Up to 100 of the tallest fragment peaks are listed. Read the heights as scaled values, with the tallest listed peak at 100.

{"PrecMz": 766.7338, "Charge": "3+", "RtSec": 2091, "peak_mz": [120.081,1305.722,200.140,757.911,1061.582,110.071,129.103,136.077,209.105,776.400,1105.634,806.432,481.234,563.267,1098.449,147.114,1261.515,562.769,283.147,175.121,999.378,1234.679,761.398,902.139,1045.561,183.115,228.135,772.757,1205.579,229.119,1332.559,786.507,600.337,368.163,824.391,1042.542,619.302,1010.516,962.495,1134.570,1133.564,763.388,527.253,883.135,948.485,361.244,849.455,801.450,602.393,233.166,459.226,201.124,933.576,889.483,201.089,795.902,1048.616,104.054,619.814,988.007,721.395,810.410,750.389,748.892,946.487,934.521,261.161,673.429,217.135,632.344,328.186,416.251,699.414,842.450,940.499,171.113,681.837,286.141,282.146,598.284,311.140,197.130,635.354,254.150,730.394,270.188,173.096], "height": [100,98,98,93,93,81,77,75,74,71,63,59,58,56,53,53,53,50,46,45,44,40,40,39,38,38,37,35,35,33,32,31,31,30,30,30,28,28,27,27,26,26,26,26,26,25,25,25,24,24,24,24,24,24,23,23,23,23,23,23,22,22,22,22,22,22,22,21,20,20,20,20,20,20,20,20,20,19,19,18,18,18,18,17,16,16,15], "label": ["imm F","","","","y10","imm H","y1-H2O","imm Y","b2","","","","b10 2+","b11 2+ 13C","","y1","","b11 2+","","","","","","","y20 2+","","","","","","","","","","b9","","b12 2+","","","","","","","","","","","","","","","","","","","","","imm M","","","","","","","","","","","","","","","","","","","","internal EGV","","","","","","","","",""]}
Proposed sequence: AHASTEGVAHYIPAVAGFLMQK, 90%
Formula: C104H160N28O29S; Calculated mass: 2297.1627 Da; Precursor mass error: +7.3 ppm; Matched intensity: 28%; Backbone bonds with an ion: 6 of 21; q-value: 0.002; Order not fixed by the main ion series: A1-H2, A3-A9, P13-Q21
Probably co-isolated: QVAEGDFLAAAVTLK (2+, m/z 766.93): 228.135 (b2), 602.393 (y6), 673.429 (y7), 1048.616 (y10), 1105.634 (y11), 1234.679 (y12), 1305.722 (y13)

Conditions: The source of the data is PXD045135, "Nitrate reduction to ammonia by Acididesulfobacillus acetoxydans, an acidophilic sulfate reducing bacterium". The sample analysed here came from Acididesulfobacillus acetoxydans. Sample details: strain: DSM 29876; material: cells; medium: anoxic basal medium with glycerol and yeast extract; time: mid-exponential phase; treatment: nitrate as electron acceptor (20 mM nitrate). enzyme=trypsin. Instrument and fragmentation method: Orbitrap Exploris 480, HCD.